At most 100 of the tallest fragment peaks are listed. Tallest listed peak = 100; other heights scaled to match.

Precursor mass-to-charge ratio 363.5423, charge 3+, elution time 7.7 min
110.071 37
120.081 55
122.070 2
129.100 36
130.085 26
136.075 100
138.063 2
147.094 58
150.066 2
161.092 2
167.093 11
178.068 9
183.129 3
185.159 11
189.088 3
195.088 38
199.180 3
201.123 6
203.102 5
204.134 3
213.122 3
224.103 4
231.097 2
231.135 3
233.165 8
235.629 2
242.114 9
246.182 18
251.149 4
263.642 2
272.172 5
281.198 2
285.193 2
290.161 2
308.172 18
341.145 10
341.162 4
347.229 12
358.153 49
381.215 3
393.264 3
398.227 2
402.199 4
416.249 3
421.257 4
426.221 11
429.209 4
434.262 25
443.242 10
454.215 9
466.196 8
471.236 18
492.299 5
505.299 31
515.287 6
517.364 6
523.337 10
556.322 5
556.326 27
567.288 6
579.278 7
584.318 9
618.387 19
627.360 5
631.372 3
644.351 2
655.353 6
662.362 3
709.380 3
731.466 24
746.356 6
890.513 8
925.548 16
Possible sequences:
* YGHLLASTVK [strong, 95%]
PTMs: none
Explained intensity: 59%
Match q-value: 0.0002
Neutral mass: 1087.605 Da
Termini: one end was not made by the enzyme
Ions assigned: H immonium at 110.071, y1-NH3 at 130.085, Y immonium at 136.075, internal ST-CO at 161.092, internal GH-CO at 167.093, internal ST at 189.088, internal GH at 195.088, internal TV at 201.123, y2 at 246.182, internal HL at 251.149, internal GHL at 308.172, y3 at 347.229, b3 at 358.153, y4-H2O at 416.249, internal GHLL at 421.257, y4 at 434.262, a4 at 443.242, b4 at 471.236, y5 at 505.299, a5 at 556.326, b5 at 584.318, y6 at 618.387, a6 at 627.360, b6 at 655.353, y7 at 731.466, y9 at 925.548

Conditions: Digestion of the proteins employed trypsin.